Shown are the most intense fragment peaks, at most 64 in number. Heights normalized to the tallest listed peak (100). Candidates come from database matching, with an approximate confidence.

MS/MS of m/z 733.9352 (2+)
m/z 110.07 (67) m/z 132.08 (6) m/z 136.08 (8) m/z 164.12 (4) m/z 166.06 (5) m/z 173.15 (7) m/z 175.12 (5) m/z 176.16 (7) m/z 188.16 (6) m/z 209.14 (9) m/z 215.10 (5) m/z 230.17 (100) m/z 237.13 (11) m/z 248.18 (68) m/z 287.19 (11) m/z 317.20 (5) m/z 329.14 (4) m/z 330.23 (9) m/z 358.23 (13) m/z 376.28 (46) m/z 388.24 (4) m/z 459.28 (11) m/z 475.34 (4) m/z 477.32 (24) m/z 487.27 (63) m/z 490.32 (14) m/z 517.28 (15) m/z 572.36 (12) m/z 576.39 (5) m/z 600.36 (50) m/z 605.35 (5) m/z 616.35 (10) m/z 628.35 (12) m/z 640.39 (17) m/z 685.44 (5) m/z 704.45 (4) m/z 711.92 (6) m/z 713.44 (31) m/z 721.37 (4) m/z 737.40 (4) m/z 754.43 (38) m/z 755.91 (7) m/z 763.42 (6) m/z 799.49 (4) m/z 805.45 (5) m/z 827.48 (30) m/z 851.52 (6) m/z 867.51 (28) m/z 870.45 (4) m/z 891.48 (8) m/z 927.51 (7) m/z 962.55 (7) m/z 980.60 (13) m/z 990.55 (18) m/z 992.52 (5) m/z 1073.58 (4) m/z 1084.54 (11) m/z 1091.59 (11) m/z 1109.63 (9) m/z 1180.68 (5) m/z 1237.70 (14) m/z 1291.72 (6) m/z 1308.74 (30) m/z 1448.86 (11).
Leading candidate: [TMT6plex]-GAEIINYTK[TMT6plex]
Chance of being right: 99%
Modified residues: a TMT 6/10/11-plex tag on the N-terminus and a TMT 6/10/11-plex tag on K9
Precursor error: +0.8 ppm
Bond coverage: 8 of 8
Protein: Aerobic glycerol-3-phosphate dehydrogenase (glpD, Q99UH2)
Location: 185-193
Organism: Staphylococcus aureus
Neutral mass: 1465.856 Da
What each peak is:
* 376.28 = y1
* 477.32 = y2
* 640.39 = y3
* 754.43 = y4
* 867.51 = y5
* 980.60 = y6
* 1180.68 = y8
* 287.19 = b1
* 358.23 = b2
* 487.27 = b3
* 600.36 = b4
* 713.44 = b5
* 827.48 = b6
* 990.55 = b7
* 1091.59 = b8
* 737.40 = y4-NH3
* 1073.58 = b8-H2O
* 330.23 = a2
* 459.28 = a3
* 572.36 = a4
* 685.44 = a5
* 799.49 = a6
* 962.55 = a7
* 136.08 = imm(Y)
* 230.17 = intact tag

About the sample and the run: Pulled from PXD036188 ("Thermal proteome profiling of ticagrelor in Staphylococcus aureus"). Organism of origin: Staphylococcus aureus. Cells or lysate treated with ticagrelor doses, heated across a temperature range; soluble protein collected, processed by modified SP3, trypsin-digested, TMT-labelled, analysed by shotgun LC-MS/MS on a Q Exactive Orbitrap. Sample details: tmt mix: ticagrelor doses and temperatures (2D thermal proteome profiling). Digestion protease: trypsin. Acquisition instrument: Q Exactive.